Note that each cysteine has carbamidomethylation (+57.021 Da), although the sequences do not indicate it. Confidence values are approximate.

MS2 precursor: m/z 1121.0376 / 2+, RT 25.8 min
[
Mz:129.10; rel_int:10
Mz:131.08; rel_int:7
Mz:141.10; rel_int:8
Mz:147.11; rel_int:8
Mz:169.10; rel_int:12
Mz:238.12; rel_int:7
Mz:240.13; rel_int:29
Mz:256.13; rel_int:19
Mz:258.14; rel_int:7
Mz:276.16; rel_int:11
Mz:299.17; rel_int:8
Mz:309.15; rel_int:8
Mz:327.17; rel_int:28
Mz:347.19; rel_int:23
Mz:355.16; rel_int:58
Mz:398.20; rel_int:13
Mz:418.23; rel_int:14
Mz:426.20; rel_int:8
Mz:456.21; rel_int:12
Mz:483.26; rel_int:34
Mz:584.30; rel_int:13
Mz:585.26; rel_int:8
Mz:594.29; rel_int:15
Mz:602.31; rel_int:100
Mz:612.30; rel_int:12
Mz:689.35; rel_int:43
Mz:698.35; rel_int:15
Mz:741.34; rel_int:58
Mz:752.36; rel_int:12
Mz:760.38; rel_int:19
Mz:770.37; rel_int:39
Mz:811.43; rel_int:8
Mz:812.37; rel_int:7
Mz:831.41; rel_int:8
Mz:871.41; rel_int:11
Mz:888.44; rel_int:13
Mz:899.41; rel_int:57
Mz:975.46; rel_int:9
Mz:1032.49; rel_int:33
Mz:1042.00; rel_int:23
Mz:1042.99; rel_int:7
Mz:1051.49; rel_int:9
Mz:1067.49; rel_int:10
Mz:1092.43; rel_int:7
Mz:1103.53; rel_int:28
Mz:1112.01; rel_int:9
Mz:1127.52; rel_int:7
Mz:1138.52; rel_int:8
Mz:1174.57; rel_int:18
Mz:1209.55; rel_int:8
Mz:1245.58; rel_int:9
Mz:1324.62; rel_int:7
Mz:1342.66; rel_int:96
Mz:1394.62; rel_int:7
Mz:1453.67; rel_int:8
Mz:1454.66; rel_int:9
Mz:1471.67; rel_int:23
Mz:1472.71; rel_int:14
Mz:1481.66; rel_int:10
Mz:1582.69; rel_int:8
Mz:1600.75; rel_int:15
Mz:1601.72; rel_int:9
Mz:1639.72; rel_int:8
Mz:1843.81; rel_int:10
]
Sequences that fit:
* SAPAADKEEPAAAGSGAASPSAAEK (0.99)
Modified residues: none; Neutral mass: 2240.061 Da; Stretches of unproven order: S1-A2, D6-K7, P10-A11, G14-S15, P20-S21
Annotation:
147.11,y1
276.16,y2
347.19,y3
418.23,y4
602.31,y6
689.35,y7
760.38,y8
831.41,y9
888.44,y10
1032.49,y12
1103.53,y13
1174.57,y14
1342.66,y16
1600.75,y18
1042.00,y23 2+
256.13,b3
327.17,b4
398.20,b5
770.37,b8
899.41,b9
741.34,b17 2+
129.10,y1-H2O
258.14,y2-H2O
584.30,y6-H2O
871.41,y10-NH3
238.12,b3-H2O
309.15,b4-H2O
752.36,b8-H2O
131.08,a2
299.17,a4
141.10,internal AP-CO
169.10,internal AP
240.13,internal APA
355.16,internal PAAD
456.21,internal PSAAE
483.26,internal PAADK
612.30,internal PAADKE

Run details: The specimen is from Homo sapiens. The sample: clinical group: histologically normal; time: adult; material: retina; extract: basic reversed-phase peptide fractionation; method: basic reversed-phase fractionation, LTQ Orbitrap Elite; fraction: 09. Which fragmentation method? HCD.